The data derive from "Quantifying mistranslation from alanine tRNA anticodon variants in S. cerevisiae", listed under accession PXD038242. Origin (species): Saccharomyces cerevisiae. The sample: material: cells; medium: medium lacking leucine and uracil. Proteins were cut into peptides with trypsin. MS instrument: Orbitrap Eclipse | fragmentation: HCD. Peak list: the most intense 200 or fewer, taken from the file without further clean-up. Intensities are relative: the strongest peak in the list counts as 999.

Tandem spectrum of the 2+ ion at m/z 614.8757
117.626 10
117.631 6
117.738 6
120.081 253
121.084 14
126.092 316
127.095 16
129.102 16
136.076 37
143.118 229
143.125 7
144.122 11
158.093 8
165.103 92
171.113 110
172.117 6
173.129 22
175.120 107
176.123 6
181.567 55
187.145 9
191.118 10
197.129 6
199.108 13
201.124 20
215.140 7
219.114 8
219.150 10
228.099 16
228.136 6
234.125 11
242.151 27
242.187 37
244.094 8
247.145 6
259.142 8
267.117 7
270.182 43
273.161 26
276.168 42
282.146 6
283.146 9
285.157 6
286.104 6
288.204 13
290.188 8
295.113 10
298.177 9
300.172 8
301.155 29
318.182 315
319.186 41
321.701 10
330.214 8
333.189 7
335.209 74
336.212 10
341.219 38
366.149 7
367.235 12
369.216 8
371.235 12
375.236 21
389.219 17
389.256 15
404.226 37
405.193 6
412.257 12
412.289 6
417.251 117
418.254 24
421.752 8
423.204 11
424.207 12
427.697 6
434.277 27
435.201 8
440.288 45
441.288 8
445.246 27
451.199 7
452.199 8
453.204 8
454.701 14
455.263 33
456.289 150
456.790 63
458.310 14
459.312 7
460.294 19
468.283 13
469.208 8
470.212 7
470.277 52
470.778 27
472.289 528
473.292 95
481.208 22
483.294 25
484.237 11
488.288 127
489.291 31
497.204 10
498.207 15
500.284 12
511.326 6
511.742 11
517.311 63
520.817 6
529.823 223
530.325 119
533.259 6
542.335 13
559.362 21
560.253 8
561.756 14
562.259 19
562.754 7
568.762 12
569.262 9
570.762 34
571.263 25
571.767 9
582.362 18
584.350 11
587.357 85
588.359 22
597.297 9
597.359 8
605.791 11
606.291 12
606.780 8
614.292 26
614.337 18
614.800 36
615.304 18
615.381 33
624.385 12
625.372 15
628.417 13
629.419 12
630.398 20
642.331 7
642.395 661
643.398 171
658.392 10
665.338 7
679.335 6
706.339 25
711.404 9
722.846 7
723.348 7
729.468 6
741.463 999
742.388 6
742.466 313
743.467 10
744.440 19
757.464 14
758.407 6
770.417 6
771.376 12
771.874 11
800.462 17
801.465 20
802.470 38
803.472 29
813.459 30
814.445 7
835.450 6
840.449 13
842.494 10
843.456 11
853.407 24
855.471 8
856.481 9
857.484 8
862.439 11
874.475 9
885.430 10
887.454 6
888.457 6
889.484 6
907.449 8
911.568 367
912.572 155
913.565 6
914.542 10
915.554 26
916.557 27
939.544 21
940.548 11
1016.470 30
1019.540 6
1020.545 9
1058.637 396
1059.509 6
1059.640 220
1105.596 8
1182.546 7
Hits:
* AVFK[Acetyl]VK[Acetyl]PVTR (prob. 0.90)
Calculated mass: 1227.7339 Da
Error: +2.4 ppm
Explained intensity: 77%
Bond coverage: 8 of 9
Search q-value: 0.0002
Organism: Saccharomyces cerevisiae
Observed mass: 1227.737 Da
Residues the ladder does not order: A1-V2
Peak annotations:
mz,ion
120.081,F immonium
121.084,F immonium iso1
126.092,K(ac)-NH3 immonium
127.095,K(ac)-NH3 immonium iso1
143.118,a2
144.122,a2 iso1
158.093,y1-NH3
171.113,b2
172.117,b2 iso1
173.129,internal-VT-CO
175.120,y1
176.123,y1 iso1
197.129,internal-PV
201.124,internal-VT
219.150,internal-VF-CO
242.187,internal-K[Acetyl]V-CO
247.145,internal-VF
259.142,y2-NH3
270.182,internal-K[Acetyl]V
276.168,y2
290.188,a3
298.177,internal-PVT
300.172,b3-H2O
318.182,b3
319.186,b3 iso1
321.701,y5^2+
367.235,internal-VK[Acetyl]P
371.235,y6^2+
375.236,y3
417.251,internal-VFK[Acetyl]
418.254,internal-VFK[Acetyl] iso1
440.288,internal-K[Acetyl]VK[Acetyl]
441.288,internal-K[Acetyl]VK[Acetyl] iso1
455.263,y4-NH3
456.289,y7^2+
456.790,y7^2+ iso1
460.294,a4
468.283,internal-K[Acetyl]PVT
470.277,b4-H2O
472.289,y4
473.292,y4 iso1
488.288,b4
489.291,b4 iso1
520.817,y8-H2O^2+
529.823,y8^2+
530.325,y8^2+ iso1
559.362,a5
587.357,b5
588.359,b5 iso1
624.385,y5-H2O
625.372,y5-NH3
642.395,y5
643.398,y5 iso1
729.468,a6
741.463,y6
742.466,y6 iso1
743.467,y6 iso2
757.464,b6
911.568,y7
912.572,y7 iso1
1058.637,y8
1059.640,y8 iso1